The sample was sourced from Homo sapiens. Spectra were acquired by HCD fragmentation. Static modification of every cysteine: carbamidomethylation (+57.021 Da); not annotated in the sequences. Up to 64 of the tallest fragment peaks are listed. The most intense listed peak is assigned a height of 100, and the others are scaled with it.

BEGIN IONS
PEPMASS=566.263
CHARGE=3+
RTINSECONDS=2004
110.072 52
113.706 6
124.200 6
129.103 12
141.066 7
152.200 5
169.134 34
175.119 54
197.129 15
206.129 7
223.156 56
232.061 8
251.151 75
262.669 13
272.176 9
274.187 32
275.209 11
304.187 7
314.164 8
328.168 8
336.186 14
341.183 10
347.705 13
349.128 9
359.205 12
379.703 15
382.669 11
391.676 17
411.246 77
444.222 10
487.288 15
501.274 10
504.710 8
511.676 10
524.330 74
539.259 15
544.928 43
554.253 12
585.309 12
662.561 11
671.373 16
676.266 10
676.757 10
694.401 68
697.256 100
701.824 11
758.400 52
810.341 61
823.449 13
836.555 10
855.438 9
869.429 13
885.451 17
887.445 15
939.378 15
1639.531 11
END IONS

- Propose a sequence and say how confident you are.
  {"GTNHDGDIESM(+15.99)LHVR": "firm"}

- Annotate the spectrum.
    697.26 b7
  411.25 y3
  251.15 int LH
  524.33 y4
  694.40 y6-CH4SO
  810.34 b8
  223.16 int LH-CO
  175.12 y1
  758.40 y6
  110.07 H immonium
  544.93 p-CH4SO^3
  274.19 y2
  671.37 y5
  939.38 b9
  379.70 y6^2
  887.45 y7
  336.19 y5^2
  347.71 y6-CH4SO^2
  869.43 y7-H2O
  262.67 y4^2
  444.22 y7^2
  349.13 b7^2
  504.71 b10-H2O^2
  304.19 y5-CH4SO^2
  206.13 y3^2
  141.07 b2-H2O

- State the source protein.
  Raftlin-2 (RFTN2, Q52LD8), residues 173 to 187.

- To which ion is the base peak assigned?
  Ion: b7. m/z: 697.256. Corresponds to the first 7 residues (GTNHDGD), charge 1+.